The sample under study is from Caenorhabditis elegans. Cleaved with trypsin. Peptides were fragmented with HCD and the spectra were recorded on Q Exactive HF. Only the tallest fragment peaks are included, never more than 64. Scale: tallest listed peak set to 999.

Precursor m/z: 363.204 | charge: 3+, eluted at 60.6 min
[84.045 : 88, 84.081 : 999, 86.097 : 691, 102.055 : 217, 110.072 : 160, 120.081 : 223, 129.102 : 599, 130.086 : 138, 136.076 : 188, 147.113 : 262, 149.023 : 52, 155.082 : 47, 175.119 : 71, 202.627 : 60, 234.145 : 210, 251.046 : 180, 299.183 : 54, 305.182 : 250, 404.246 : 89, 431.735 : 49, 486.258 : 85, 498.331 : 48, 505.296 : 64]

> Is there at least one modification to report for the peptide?
The answer is no.

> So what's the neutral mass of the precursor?
From (m/z − 1.00728) × 3 we get 1086.590 Da.

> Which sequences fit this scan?
KLDEPTVASK (confident, 99%)

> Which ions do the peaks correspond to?
E-H2O immonium: 84.045
K-NH3 immonium: 84.081
L/I immonium: 86.097
E immonium: 102.055
y1-H2O: 129.102
y1-NH3: 130.086
y1: 147.113
y4(2+): 202.627
y2: 234.145
y3: 305.182
y4: 404.246
b4: 486.258
y5: 505.296

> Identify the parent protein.
Nucleolin homolog 1 (nucl-1, O45181), residues 521 to 530.

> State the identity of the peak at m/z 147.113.
m/z 147.113 is y1: the last residue (K), charge 1+.

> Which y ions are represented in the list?
y1, y2, y3, y4 and y5.